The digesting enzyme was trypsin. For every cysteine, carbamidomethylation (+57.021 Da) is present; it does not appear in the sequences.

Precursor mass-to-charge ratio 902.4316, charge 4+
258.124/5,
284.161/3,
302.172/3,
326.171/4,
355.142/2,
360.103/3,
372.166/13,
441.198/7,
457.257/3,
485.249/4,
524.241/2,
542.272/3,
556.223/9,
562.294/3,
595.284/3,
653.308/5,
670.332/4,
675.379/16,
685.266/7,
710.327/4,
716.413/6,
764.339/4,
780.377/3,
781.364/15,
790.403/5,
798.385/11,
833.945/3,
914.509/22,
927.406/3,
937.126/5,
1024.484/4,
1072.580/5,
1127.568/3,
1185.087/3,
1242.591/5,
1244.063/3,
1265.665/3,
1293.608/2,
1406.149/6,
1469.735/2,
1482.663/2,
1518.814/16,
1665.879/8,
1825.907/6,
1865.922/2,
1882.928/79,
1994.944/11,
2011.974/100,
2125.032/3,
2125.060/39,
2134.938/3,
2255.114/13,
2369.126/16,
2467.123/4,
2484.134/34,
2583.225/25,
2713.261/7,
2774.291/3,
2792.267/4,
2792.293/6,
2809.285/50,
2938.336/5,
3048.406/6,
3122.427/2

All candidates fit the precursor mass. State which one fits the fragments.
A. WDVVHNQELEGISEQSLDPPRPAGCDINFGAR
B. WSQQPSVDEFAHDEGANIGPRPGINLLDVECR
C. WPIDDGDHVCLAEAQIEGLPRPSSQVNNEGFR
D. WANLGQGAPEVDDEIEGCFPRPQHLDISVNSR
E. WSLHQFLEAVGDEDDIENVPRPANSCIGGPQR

D, namely WANLGQGAPEVDDEIEGCFPRPQHLDISVNSR.

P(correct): 0.99
Matched peaks:
m/z 562.294: y5+
m/z 675.379: y6+ +I
m/z 790.403: y7+ +D
m/z 1265.665: y11+
m/z 1518.814: y13+ +PR
m/z 1665.879: y14+ +F
m/z 1825.907: y15+ +C
m/z 1882.928: y16+ +G
m/z 2011.974: y17+ +E
m/z 2125.060: y18+ +I
m/z 1127.568: y19++ +E
m/z 2369.126: y20+ +D
m/z 2484.134: y21+ +D
m/z 1242.591: y21++
m/z 2583.225: y22+ +V
m/z 2809.285: y24+ +PE
m/z 937.126: y24+++
m/z 3122.427: y28+
m/z 258.124: b2+ +WA
m/z 372.166: b3+ +N
m/z 485.249: b4+ +L
m/z 542.272: b5+ +G
m/z 670.332: b6+ +Q
m/z 798.385: b8+ +GA
m/z 1024.484: b10+ +PE
m/z 1482.663: b14+
m/z 457.257: y4-H2O+
m/z 1865.922: y16-NH3+
m/z 1994.944: y17-NH3+
m/z 2467.123: y21-NH3+
m/z 2792.293: y24-NH3+
m/z 3048.406: y27-NH3+
m/z 355.142: b3-NH3+
m/z 653.308: b6-NH3+
m/z 710.327: b7-NH3+
m/z 780.377: b8-H2O+
m/z 781.364: b8-NH3+
m/z 326.171: int(PEV)
m/z 360.103: int(DDE)
m/z 441.198: int(PEVD)
m/z 556.223: int(PEVDD)
m/z 685.266: int(PEVDDE)